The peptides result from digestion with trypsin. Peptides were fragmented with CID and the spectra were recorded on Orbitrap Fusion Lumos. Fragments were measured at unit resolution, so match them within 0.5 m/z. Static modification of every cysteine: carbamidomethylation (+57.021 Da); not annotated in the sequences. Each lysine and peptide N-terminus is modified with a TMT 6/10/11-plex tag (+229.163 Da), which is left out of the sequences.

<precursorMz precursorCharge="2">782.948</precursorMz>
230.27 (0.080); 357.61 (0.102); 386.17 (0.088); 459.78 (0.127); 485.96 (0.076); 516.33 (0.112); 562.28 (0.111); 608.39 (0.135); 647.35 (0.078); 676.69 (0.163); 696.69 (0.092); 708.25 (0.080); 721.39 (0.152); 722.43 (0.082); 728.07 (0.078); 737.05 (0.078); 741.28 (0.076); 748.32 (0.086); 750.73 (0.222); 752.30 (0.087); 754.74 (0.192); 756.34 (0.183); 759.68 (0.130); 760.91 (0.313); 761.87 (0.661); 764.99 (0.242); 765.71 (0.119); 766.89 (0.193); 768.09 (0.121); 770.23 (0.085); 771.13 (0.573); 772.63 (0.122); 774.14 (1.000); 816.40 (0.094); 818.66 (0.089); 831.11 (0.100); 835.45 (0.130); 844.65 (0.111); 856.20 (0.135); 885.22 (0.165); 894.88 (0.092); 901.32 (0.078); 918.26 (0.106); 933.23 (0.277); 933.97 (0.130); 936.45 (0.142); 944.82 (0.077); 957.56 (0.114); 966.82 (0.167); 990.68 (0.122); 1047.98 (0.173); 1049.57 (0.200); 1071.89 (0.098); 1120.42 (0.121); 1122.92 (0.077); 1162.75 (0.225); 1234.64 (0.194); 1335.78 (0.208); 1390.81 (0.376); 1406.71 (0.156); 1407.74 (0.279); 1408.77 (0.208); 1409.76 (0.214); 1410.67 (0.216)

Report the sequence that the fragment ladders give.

With a charge of 2+, the precursor at m/z 782.948 amounts to 1563.881 Da as a neutral molecule.

y ions read from the C-terminal end; the starting point is water plus a proton (19.018):
y? 516.33: +497.31 = a gap, not read here
y? 957.56: +441.23 = a gap, not read here
y? 1234.64: +277.08 = a gap consistent with N + Y
From: last y ion; to: whole peptide (MH+); difference: 330.25 = T with the terminal +229.16

b series, N-terminal residue first, counted from a proton (1.007):
b? 608.39: +607.38 = a gap, not read here
b? 721.39: +113.00 = L/I
b? 835.45: +114.06 = N
b? 936.45: +101.00 = T
b? 1049.57: +113.12 = L/I
b? 1162.75: +113.18 = L/I
b? 1390.81: +228.06 = a gap consistent with D + L/I, or E + V, or M + P, or N + N
Difference between MH+ less water and the last b ion: 156.07 = R

From these steps alone: T[277.08]LNTLL[228.06]R. L = Leu or Ile.

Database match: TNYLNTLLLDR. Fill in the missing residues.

NY weighs 277.106, for the gap of 277.08.
LD weighs 228.111, for the gap of 228.06.
Its calculated mass is 1563.882 Da, and the precursor gives 1563.881.

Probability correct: 0.99
Annotation: 386.17 y3-NH3, 516.33 y4, 608.39 b3, 721.39 b4, 722.43 b4 13C, 774.14 p-H2O++, 835.45 b5, 936.45 b6, 957.56 y8, 1049.57 b7, 1162.75 b8, 1234.64 y10, 1390.81 b10